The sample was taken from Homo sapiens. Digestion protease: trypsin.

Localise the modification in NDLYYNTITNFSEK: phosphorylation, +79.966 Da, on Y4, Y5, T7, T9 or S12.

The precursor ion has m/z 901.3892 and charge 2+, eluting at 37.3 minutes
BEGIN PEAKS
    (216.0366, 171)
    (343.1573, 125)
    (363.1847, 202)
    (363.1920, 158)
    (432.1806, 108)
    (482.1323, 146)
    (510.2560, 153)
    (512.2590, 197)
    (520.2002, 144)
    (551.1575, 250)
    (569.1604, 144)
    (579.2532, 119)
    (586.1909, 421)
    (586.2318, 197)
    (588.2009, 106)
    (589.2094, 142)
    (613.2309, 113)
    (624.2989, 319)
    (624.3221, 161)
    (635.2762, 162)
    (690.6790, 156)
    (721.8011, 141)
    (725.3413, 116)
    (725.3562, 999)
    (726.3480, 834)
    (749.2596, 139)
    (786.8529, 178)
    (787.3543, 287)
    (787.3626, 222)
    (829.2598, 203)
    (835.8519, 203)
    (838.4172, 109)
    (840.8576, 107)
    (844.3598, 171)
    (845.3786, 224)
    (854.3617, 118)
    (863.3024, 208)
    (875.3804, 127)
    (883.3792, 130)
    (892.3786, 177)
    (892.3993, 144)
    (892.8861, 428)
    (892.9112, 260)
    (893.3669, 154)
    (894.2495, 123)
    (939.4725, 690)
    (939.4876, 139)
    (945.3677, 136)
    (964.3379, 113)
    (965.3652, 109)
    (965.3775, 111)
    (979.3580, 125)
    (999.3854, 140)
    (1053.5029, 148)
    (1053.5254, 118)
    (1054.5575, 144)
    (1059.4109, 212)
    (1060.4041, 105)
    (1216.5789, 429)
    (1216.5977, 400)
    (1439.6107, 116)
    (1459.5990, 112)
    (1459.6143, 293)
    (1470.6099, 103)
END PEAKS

The site is Y4, that is, NDLY[Phospho]YNTITNFSEK. Compatible with b4 at 586.1909 and y10 at 1216.5789: Y4. Not compatible: Y5. For b4 at 586.1909, y8 at 939.4725 and y10 at 1216.5789, Y4 gives a match and placement on T7 gives none. b4 at 586.1909, y8 at 939.4725 and y10 at 1216.5789 can be explained by Y4 but not by T9.

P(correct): 99%
Labelled peaks: 939.4725 (y8); 1216.5789 (y10); 892.8861 (precursor-NH3++); 586.1909 (b4); 624.2989 (y5); 1459.6143 (y11); 787.3543 (y12++ 13C); 1059.4109 (b8-H2O); 863.3024 (b6); 835.8519 (y13-NH3++); 363.1847 (y3); 786.8529 (y12++); 892.3786 (precursor-H2O++); 844.3598 (y13++); 510.2560 (y4); 569.1604 (b4-NH3); 721.8011 (y11-NH3++); 749.2596 (b5); 343.1573 (b3); 1053.5254 (y9); 725.3413 (y6); 1439.6107 (b11); 964.3379 (b7); 838.4172 (y7); 1060.4041 (b8-NH3)